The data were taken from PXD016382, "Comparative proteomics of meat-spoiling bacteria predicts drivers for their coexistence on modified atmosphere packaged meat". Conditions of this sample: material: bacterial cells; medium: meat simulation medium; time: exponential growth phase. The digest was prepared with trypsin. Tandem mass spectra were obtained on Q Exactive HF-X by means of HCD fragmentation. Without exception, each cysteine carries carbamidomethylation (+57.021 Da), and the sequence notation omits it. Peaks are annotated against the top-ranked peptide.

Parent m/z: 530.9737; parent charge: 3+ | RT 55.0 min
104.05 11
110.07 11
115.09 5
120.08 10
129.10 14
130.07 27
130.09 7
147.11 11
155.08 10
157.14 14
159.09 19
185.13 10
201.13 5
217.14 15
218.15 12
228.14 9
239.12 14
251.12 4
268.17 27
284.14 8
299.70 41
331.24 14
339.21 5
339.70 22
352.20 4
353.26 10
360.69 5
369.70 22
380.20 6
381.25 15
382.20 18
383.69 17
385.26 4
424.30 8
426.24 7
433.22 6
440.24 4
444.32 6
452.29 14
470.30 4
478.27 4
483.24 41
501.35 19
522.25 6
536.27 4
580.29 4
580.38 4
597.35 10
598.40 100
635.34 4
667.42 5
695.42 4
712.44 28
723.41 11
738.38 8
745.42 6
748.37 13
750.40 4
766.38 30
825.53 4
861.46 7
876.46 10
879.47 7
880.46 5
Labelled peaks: 147.11 (y1), 218.15 (y2), 331.24 (y3), 444.32 (y4), 501.35 (y5), 598.40 (y6), 299.70 (y6^2), 712.44 (y7), 825.53 (y8), 382.20 (b3), 483.24 (b4), 580.29 (b5), 766.38 (b6), 383.69 (b6^2), 879.47 (b7), 440.24 (b7^2), 129.10 (y1-H2O), 130.09 (y1-NH3), 201.13 (y2-NH3), 695.42 (y7-NH3), 748.37 (b6-H2O), 861.46 (b7-H2O), 217.14 (a2), 738.38 (a6), 155.08 (internal-PG), 157.14 (internal-LA-CO), 185.13 (internal-LA), 228.14 (internal-LN), 239.12 (internal-HT), 268.17 (internal-PGL), 284.14 (internal-PW), 352.20 (internal-IHT), 381.25 (internal-PGLL), 452.29 (internal-PGLLA), 522.25 (internal-HTPW), 104.05 (Imm-M), 110.07 (Imm-H), 159.09 (Imm-W)
Putative peptide: MIHTPWLNPGLLAK
P(correct): 0.99
Chemical formula: C75H119N19O17S
Calculated mass: 1589.8752 Da
Precursor error: +15.1 ppm
Share of listed intensity explained: 74%
Backbone bonds with an ion: 11 of 13
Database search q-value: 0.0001
Taxon: Carnobacterium maltaromaticum
Neutral mass: 1589.899 Da
Residues whose order the peaks leave open: M1-H3